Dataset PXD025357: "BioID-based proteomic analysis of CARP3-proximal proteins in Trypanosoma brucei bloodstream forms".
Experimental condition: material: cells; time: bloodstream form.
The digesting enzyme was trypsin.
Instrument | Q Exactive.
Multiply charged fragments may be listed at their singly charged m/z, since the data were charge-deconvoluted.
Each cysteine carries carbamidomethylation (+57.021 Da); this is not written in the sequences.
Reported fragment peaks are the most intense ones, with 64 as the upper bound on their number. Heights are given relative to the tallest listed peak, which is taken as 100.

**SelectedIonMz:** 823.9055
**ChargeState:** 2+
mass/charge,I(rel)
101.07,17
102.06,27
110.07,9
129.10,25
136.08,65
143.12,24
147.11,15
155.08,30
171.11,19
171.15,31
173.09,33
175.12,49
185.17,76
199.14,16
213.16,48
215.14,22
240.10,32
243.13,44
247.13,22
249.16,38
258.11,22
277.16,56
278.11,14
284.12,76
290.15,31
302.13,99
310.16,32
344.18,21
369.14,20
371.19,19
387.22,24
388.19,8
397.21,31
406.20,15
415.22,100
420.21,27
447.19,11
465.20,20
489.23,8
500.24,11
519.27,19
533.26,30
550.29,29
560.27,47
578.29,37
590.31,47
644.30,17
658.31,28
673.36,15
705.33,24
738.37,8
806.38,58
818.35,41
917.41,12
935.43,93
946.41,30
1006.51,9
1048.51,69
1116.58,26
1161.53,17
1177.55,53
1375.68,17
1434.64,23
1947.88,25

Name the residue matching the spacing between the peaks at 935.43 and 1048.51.
The match is leucine or isoleucine (L/I): gap 113.08, residue mass 113.08.

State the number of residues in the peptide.
14 residues long.

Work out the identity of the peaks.
175.12 -> y1 | 420.21 -> y3 | 519.27 -> y4 | 590.31 -> y5 | 705.33 -> y6 | 806.38 -> y7 | 935.43 -> y8 | 1048.51 -> y9 | 1177.55 -> y10 | 1434.64 -> y12 | 213.16 -> b2 | 917.41 -> y8-H2O | 644.30 -> y11-H2O(2+) | 185.17 -> a2 | 344.18 -> internal LET | 371.19 -> internal IEQ | 500.24 -> internal IEQE | 101.07 -> Q immonium | 102.06 -> E immonium

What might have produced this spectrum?
VIEQELETDAVMNR
Confidence: firm
Close rivals: none

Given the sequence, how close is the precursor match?
Error in ppm: -1.0 (calculated m/z 823.9063).